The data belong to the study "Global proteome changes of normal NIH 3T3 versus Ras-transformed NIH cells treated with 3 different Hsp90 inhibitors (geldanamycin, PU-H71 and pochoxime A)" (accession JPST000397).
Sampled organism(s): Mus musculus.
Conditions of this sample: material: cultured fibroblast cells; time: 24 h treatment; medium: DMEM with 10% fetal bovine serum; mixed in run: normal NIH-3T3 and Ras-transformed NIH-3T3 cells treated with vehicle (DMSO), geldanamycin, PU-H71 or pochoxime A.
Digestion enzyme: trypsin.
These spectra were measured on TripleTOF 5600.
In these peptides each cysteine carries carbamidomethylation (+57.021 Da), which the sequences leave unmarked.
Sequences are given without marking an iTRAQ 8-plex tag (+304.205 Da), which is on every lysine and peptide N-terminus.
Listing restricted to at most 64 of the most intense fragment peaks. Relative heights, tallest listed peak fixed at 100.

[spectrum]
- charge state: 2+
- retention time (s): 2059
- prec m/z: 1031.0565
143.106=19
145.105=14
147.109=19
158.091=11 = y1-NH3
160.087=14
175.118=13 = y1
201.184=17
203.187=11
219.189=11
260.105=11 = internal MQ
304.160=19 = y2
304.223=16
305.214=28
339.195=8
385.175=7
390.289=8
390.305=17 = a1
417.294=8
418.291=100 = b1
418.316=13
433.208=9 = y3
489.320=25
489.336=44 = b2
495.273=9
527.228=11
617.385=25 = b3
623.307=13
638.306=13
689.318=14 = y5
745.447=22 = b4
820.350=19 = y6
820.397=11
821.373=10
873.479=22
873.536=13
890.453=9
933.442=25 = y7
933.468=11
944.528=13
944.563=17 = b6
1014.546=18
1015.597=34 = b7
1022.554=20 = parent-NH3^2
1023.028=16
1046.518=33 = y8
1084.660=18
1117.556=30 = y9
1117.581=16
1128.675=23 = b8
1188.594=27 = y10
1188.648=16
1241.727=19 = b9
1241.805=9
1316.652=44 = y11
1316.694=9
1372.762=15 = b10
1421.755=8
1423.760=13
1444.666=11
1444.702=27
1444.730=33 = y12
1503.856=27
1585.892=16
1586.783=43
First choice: LAQQQAALLMQQEER
Confidence: 0.99
Bond coverage: 13 of 14
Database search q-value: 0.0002
Protein: Splicing factor 3B subunit 2 (Sf3b2, Q3UJB0)
Residues: 149-163